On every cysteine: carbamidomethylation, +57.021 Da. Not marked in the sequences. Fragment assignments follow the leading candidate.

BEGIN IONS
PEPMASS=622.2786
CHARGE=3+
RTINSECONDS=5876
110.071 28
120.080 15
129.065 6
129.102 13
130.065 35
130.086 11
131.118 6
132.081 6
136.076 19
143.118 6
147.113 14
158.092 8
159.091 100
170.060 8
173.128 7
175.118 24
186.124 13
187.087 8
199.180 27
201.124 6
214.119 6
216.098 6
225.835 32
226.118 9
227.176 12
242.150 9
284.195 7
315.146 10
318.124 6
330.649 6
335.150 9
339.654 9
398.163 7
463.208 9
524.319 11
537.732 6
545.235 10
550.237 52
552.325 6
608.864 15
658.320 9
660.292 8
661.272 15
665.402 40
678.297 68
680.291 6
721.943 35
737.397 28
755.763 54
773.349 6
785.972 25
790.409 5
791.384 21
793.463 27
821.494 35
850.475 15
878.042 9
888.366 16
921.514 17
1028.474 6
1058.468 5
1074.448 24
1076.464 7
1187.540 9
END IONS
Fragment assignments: 159.09: imm W; 678.30: y5; 550.24: y4; 1074.45: b9; 175.12: y1; 791.38: y6; 888.37: b8; 661.27: y5-NH3; 120.08: imm F; 545.24: b5; 339.65: y5++; 463.21: y3; 1187.54: b10; 658.32: b6; 335.15: y2; 158.09: y1-NH3; 660.29: y5-H2O; 398.16: b4; 330.65: y5-H2O++; 773.35: b7; 318.12: y2-NH3
Peptide candidates:
  DPQGFIN(deam)DWLQSQCR (0.98)
Theoretical neutral mass: 1863.8210 Da | Precursor mass error: -3.8 ppm | Explained intensity: 39% | Protein: SWI/SNF-related matrix-associated actin-dependent regulator of chromatin subfamily D member 1 (SMARCD1, Q96GM5) | Precursor neutral mass: 1863.814 Da | Residues whose order the peaks leave open: D1-G4

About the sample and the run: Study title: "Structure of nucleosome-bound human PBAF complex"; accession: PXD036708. Source species: Homo sapiens. The sample: strain: Expi293F; material: purified recombinant PBAF complex bound to acetylated nucleosome; treatment: DSS cross-linking with ADP-BeF3. Proteins were proteolysed with trypsin. Spectra from Q Exactive, fragmentation method HCD.